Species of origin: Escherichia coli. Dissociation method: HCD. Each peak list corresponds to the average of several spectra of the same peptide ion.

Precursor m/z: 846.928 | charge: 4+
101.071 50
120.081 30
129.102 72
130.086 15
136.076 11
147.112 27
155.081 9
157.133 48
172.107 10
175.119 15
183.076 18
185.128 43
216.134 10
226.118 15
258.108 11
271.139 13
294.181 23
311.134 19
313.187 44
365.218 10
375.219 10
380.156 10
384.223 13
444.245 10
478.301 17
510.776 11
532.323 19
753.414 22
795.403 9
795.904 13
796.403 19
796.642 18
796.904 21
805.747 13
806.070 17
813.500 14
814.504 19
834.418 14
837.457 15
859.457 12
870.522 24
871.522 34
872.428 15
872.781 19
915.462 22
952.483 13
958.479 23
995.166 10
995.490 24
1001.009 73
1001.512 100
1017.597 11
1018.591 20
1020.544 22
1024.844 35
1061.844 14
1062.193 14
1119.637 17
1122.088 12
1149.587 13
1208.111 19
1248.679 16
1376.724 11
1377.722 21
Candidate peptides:
#1 IAQAQEESLGDNKPADDLLNLEGVDRDLAFK: very strong
Mods: none | Molecular formula: C145H234N40O53 | Calculated monoisotopic mass: 3383.6845 Da | Intensity explained: 60% | Protein: Transcription termination/antitermination protein NusA (nusA, P0AFF6) | Order taken from the database: I1-A2, E7-L9, G10-D11, N12-K13, A15-D16, D17-L19, N20-L21, G23-D25, R26-D27
Assigned peaks: 147.112: y1, 294.181: y2, 365.218: y3, 478.301: y4, 375.219: y6(2+), 1020.544: y9, 510.776: y9(2+), 1149.587: y10, 1376.724: y12, 859.457: y15(2+), 952.483: y17(2+), 1001.009: y18(2+), 1122.088: y20(2+), 1208.111: y22(2+), 805.747: y22(3+), 915.462: y25(3+), 958.479: y26(3+), 1024.844: y28(3+), 185.128: b2, 313.187: b3, 384.223: b4, 129.102: y1-H2O, 130.086: y1-NH3, 157.133: a2, 258.108: internal-QE, 271.139: internal-AQA, 101.071: Q immonium, 120.081: F immonium, 806.070: y22(3+) iso1, 1001.512: y18(2+) iso1